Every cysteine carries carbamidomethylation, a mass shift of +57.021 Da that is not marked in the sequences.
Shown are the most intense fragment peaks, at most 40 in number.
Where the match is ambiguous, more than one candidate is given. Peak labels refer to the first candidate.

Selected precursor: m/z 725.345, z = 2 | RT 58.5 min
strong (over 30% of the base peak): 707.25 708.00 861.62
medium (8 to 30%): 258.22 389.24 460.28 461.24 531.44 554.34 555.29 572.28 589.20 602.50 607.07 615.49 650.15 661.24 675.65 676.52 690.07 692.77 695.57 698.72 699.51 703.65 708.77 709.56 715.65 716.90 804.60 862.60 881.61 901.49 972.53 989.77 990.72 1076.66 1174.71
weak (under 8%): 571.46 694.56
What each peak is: {"389.24": "y3", "460.28": "y4", "531.44": "y5", "602.50": "y6", "703.65": "y7", "804.60": "y8", "861.62": "y9", "989.77": "y10", "1076.66": "y11", "461.24": "b5", "589.20": "b6", "990.72": "b11", "1174.71": "b13", "258.22": "y2-H2O", "571.46": "b6-H2O", "572.28": "b6-NH3", "901.49": "b10-H2O", "972.53": "b11-H2O or y10-NH3", "862.60": "y9 M+1"}
Shortlist:
* SDGNSQGTTAAAIEK, very strong
Modifications: none
Theoretical neutral mass: 1448.6743 Da
Explained intensity: 42%
Cleavages seen: 10 of 14

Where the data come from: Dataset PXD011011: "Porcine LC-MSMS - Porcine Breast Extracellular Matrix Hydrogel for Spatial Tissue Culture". Sample from Sus scrofa domesticus. Conditions of this sample: material: decellularized breast fatty tissue extracellular matrix. The sample was digested using trypsin. Note that the instrument was LTQ Orbitrap Elite. Low-resolution MS/MS; allow 0.5 m/z on fragment masses.